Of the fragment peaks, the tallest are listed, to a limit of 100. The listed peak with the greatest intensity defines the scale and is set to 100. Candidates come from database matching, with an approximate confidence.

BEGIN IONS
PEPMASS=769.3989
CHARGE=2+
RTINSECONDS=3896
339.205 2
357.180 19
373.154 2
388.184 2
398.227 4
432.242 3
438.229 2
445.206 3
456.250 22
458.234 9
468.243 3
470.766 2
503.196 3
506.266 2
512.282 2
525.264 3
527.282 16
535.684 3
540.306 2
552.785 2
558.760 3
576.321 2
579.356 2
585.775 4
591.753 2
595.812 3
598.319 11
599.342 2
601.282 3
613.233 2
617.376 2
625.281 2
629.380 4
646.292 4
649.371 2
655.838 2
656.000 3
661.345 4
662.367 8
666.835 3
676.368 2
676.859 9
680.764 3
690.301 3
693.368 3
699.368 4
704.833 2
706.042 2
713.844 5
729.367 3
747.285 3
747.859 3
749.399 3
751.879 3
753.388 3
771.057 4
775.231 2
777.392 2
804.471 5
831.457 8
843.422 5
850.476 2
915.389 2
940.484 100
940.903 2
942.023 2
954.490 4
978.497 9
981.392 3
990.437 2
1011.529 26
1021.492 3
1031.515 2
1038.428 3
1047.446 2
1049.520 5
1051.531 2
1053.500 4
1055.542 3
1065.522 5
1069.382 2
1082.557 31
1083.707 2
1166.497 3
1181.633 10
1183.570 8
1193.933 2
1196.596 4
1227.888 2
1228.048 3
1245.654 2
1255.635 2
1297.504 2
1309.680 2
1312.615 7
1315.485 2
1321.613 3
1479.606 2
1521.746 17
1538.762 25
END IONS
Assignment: [Acetyl]-SVQVAAPGSAGLGPER
Match probability: 99%
Modified residues: acetylation on the N-terminus
Molecular formula: C65H108N20O23
Calculated mass: 1536.7896 Da
Intensity explained: 47%
Backbone bonds with an ion: 8 of 15
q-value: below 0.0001
Taxon: Homo sapiens
Precursor neutral mass: 1536.783 Da
Explained peaks: int. VAAP at 339.21, b3 at 357.18, b4-H2O at 438.23, b4 at 456.25, y4 at 458.23, y11(2+) at 506.27, b5 at 527.28, b6 at 598.32, y7 at 699.37, y9 at 843.42, y10 at 940.48, y11 at 1011.53, y12-NH3 at 1065.52, y12 at 1082.56, y13 at 1181.63, y14 at 1309.68

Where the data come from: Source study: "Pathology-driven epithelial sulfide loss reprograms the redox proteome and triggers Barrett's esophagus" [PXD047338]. The sample under study is from Homo sapiens. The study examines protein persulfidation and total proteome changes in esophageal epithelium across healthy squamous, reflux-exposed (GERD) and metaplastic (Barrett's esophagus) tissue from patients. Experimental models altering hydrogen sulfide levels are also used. Sample conditions: material: esophageal biopsy. The sample was digested using trypsin. Instrument used: timsTOF Pro 2.